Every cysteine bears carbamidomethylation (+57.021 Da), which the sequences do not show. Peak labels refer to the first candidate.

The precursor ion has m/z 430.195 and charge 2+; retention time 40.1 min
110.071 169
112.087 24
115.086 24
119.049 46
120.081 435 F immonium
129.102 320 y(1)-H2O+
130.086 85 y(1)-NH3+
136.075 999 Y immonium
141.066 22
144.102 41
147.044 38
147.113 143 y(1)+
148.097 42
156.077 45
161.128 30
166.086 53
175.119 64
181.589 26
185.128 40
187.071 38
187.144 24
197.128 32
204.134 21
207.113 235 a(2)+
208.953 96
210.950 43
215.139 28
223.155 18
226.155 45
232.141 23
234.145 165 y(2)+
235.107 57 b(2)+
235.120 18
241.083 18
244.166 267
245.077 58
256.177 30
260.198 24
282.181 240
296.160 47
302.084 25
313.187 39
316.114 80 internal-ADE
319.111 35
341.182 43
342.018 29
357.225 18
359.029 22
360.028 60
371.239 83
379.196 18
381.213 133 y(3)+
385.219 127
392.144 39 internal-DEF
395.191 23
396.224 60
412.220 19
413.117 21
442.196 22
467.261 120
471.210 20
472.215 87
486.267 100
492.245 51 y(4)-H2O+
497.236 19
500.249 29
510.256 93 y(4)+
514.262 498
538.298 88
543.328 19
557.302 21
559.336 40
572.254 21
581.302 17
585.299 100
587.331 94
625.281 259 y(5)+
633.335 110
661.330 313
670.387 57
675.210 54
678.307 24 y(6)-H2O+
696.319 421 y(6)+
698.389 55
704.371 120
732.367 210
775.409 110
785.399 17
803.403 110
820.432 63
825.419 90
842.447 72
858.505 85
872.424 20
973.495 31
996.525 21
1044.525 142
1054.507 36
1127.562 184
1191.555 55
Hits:
- YADEFSK [99%]
Elemental formula: C39H54N8O14
Calculated mass: 858.3759 Da
Intensity explained: 39%
Measured neutral mass: 858.375 Da
Stretches of unproven order: none

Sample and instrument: The enzyme used for digestion was trypsin. What were the spectra measured on? Orbitrap Exploris 480.